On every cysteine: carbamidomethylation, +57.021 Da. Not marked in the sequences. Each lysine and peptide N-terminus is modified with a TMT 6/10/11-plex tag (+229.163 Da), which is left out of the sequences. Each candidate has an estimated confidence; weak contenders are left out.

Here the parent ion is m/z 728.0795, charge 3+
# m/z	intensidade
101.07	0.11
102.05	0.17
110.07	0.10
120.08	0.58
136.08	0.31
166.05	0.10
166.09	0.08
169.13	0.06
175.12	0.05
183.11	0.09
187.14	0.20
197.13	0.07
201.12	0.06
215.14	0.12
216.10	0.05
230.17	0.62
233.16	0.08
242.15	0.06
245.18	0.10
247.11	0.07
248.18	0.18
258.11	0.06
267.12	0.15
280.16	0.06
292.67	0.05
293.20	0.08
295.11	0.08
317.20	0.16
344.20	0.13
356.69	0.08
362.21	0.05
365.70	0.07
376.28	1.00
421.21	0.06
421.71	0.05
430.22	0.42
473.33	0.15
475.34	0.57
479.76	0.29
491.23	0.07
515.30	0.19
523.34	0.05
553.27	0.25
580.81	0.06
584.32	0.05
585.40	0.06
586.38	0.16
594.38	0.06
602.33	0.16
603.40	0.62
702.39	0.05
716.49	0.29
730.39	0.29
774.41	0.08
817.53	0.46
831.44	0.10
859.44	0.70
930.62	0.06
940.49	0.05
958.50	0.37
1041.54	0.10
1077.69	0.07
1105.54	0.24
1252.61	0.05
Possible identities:
1. SPTSQEVM(+15.99)FLTIQVK (high)
Molecular formula: C92[13C]8H166N20[15N]2O29S
Calculated monoisotopic mass: 2181.2121 Da
Precursor mass error: +2.1 ppm
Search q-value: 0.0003
From protein: Alpha-2-macroglobulin (A2M, Q7SIH1)
Organism: Bos taurus
Measured neutral mass: 2181.217 Da
Peak labels:
* 101.07 = imm Q
* 102.05 = imm E
* 120.08 = imm F
* 187.14 = internal-LT-CO
* 197.13 = internal-LT-H2O
* 215.14 = internal-LT
* 216.10 = internal-SQ
* 230.17 = intact tag
* 242.15 = internal-IQ
* 247.11 = internal-VM(+15.99)
* 258.11 = internal-QE
* 267.12 = internal-M(+15.99)F-CO
* 295.11 = internal-M(+15.99)F
* 317.20 = b1+
* 344.20 = internal-FLT-H2O
* 362.21 = internal-FLT
* 376.28 = y1+
* 475.34 = y2+
* 515.30 = b3+
* 584.32 = b4-H2O+
* 586.38 = y3-NH3+
* 602.33 = b4+
* 603.40 = y3+
* 702.39 = a5+
* 716.49 = y4+
* 730.39 = b5+
* 817.53 = y5+
* 831.44 = a6+
* 859.44 = b6+
* 930.62 = y6+
* 940.49 = b7-H2O+
* 958.50 = b7+
* 1041.54 = b8-CH4SO+
* 1077.69 = y7+
* 1105.54 = b8+
* 1252.61 = b9+

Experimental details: Derived from Bos taurus. The protein sample was treated with trypsin for digestion. The instrument in this experiment was Q Exactive.